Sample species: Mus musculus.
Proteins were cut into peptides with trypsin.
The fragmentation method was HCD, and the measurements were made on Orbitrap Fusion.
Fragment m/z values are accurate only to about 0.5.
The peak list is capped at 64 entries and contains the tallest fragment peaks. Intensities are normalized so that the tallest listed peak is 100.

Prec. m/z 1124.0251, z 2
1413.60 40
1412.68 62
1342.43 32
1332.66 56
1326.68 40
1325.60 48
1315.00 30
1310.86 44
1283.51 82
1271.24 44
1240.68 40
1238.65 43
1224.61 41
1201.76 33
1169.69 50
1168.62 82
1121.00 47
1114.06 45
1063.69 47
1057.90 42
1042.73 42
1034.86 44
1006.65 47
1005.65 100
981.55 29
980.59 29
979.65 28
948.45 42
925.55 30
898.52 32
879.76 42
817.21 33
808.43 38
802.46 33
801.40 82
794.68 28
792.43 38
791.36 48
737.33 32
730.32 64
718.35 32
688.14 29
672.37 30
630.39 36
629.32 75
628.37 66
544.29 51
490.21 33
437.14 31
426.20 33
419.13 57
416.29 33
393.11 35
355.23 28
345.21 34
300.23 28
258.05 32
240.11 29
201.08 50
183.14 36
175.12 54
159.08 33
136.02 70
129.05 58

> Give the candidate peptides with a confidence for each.
YDGTVAEVEDYGFAWQAGLR
Conf.: high
Other contenders: -

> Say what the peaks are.
1005.65 = y9, 1168.62 = y10, 801.40 = y7, 1283.51 = y11, 730.32 = y6, 1412.68 = y12, 419.13 = b4-H2O, 175.12 = y1, 544.29 = y5, 1169.69 = y10 M+1, 1006.65 = y9 M+1, 1042.73 = y19^2, 948.45 = y8, 1413.60 = y12 M+1, 345.21 = y3, 159.08 = immonium W, 802.46 = y7 M+1, 416.29 = y4, 437.14 = b4

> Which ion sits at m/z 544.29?
m/z 544.29, ion y5, the last 5 residues (QAGLR), charge 1+.

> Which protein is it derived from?
Signal-induced proliferation-associated 1-like protein 3 (Sipa1l3, G3X9J0), residues 977 to 996.

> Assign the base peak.
Ion: y9. m/z: 1005.65. Corresponds to the last 9 residues (GFAWQAGLR), charge 1+.